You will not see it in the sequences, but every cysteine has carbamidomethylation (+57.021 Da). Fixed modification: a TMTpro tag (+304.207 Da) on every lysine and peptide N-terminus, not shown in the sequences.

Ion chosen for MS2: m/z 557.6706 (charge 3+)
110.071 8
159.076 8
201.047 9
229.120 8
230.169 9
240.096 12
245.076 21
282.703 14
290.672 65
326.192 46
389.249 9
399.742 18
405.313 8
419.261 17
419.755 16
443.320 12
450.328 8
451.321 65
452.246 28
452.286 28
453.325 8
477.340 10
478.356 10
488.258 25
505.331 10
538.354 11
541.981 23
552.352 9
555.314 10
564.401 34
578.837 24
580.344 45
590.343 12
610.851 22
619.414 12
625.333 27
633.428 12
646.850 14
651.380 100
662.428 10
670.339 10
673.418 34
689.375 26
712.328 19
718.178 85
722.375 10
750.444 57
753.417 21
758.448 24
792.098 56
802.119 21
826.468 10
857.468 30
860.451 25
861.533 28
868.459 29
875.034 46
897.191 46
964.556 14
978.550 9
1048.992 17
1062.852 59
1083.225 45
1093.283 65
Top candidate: FQAVLDELK, 99%
Mods: only the fixed ones
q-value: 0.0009
Protein match: Transcription initiation factor TFIID subunit 7 (TAF7, Q15545)
Residues: 318-326
Species: Homo sapiens
Residues whose order the peaks leave open: L5-D6
Identified fragments:
y1	451.321
y2	564.401
y2++	282.703
b1	452.286
b2	580.344
b3	651.380
b4	750.444
b6	978.550
a2	552.352

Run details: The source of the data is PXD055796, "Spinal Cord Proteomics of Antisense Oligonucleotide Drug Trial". Sample origin: Homo sapiens. Sample conditions: run type: fraction series; material: spinal cord tissue; extract: high-pH reversed-phase peptide fraction; fraction: 05. The digest was prepared with trypsin. The spectra come from Orbitrap Astral, and fragmentation was by HCD.